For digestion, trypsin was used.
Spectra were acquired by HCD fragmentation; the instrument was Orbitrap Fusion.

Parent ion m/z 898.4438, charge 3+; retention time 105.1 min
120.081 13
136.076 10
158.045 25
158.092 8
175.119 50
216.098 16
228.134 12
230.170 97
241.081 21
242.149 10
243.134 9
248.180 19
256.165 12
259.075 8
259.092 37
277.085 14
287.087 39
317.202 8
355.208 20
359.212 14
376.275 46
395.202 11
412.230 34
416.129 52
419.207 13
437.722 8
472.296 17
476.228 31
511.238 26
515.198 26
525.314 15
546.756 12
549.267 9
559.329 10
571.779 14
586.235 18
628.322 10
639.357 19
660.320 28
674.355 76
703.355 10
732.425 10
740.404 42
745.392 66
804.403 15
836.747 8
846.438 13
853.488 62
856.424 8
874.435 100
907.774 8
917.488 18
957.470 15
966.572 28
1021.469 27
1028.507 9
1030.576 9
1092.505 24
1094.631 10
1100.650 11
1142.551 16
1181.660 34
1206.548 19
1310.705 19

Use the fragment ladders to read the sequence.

Since the precursor at m/z 898.4438 has charge 3+, its neutral mass is 2692.310 Da.

y-ion series, C-terminus onward, starting at 19.018 (water plus a proton):
y1 175.119: +156.101 = R
y3 419.207: +244.088 = maybe D + E, or M(+15.99) + P; order not shown
y4 476.228: +57.021 = G
y6 703.355: +227.127 = maybe A + R, or L/I + N, or Q + V; order not shown
y7 804.403: +101.048 = T
y8 917.488: +113.085 = L/I
y9 1030.576: +113.088 = L/I
Delta (MH+ - last y): 1662.74 = residues left unassigned

b series | from N-terminus | start H+ (1.007):
b1 359.212: +358.205 = E with the terminal +229.16
b2 472.296: +113.084 = L/I
b3 559.329: +87.033 = S
b4 674.355: +115.026 = D
b5 745.392: +71.037 = A
b6 874.435: +129.043 = E
b7 1021.469: +147.034 = M(+15.99)
b8 1092.505: +71.036 = A
b9 1206.548: +114.043 = N

The complement of y 1030.576 lies 457.20 from b 1206.548: residues left unassigned

Result: [TMT6plex]-ELSDAEM[Oxidation]AN<457.20>LLT<227.127>G<244.088>R, incomplete where a mass is shown. Any L could be I.

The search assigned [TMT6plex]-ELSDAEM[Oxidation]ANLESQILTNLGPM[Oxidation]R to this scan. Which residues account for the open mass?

LESQ accounts for the 457.20 gap (calc. 457.217).
NL accounts for the 227.127 gap (calc. 227.127).
PM[Oxidation] accounts for the 244.088 gap (calc. 244.088).
Total: 2692.325 Da calculated, 2692.310 Da from the precursor.

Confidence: highly likely
Annotated peaks:
y(1): 175.119
y(3): 419.207
y(4): 476.228
y(6): 703.355
y(7): 804.403
y(8): 917.488
y(9): 1030.576
b(1): 359.212
b(2): 472.296
b(3): 559.329
b(4): 674.355
b(5): 745.392
b(6): 874.435
b(7): 1021.469
b(8): 1092.505
b(9): 1206.548
y(1)-NH3: 158.092
y(3)-CH4SO: 355.208
y(4)-CH4SO: 412.230
y(5)-CH4SO: 525.314
y(6)-CH4SO: 639.357
y(7)-CH4SO: 740.404
y(8)-CH4SO: 853.488
y(9)-CH4SO: 966.572
y(10)-CH4SO: 1094.631
y(11)-CH4SO: 1181.660
y(12)-CH4SO: 1310.705
b(6)-H2O: 856.424
b(7)-CH4SO: 957.470
b(8)-CH4SO: 1028.507
b(9)-CH4SO: 1142.551
a(6): 846.438
tag ion: 230.170